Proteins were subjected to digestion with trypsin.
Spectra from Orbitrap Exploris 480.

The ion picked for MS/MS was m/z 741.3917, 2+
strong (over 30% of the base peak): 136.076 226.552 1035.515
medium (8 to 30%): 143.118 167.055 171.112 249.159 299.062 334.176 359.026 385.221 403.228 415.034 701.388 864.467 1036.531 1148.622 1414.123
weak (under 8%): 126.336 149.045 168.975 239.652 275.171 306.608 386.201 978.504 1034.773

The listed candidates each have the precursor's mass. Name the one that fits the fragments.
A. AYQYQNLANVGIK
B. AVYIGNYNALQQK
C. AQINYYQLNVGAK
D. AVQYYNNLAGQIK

Best fit: B
Looking at matched b and y ions, we get 0 for A, 9 for B, 1 for C and 1 for D.

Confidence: almost certain
Annotation:
- imm Y, 136.08
- a2, 143.12
- b2, 171.11
- y2, 275.17
- b3, 334.18
- y3-H2O, 385.22
- y3-NH3, 386.20
- y3, 403.23
- y6, 701.39
- y7, 864.47
- y8, 978.50
- y9, 1035.52
- y10, 1148.62